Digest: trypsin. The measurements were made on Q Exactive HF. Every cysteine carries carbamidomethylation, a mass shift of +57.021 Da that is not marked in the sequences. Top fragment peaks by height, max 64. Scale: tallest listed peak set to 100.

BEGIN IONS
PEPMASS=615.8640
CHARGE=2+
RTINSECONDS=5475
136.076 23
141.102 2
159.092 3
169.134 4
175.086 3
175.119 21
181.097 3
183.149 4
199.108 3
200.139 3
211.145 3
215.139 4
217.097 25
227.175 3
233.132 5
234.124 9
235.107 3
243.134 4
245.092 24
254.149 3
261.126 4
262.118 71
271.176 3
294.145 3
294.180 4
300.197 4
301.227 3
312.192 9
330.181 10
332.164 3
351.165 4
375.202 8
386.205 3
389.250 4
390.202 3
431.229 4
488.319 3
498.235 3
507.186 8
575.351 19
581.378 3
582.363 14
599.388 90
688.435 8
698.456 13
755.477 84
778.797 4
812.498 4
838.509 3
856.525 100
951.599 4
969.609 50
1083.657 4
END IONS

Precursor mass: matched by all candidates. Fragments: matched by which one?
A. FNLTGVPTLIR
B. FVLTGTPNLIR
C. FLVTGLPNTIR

A, i.e. FNLTGVPTLIR. Per candidate, the matched b and y ions number 10 for A, 2 for B and 3 for C.

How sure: confident, 99%
Matched peaks: 856.525 -> y8, 599.388 -> y5, 755.477 -> y7, 262.118 -> b2, 969.609 -> y9, 245.092 -> b2-NH3, 175.119 -> y1, 582.363 -> y5-NH3, 698.456 -> y6, 234.124 -> a2, 312.192 -> int(PTL), 375.202 -> b3, 215.139 -> int(LT), 951.599 -> y9-H2O, 294.180 -> int(PTL-H2O), 1083.657 -> y10, 300.197 -> y5^2+, 227.175 -> int(LI), 199.108 -> int(PT), 838.509 -> y8-H2O, 181.097 -> int(PT-H2O), 581.378 -> y5-H2O, 271.176 -> y2-NH3, 254.149 -> int(GVP), 386.205 -> int(NLTG)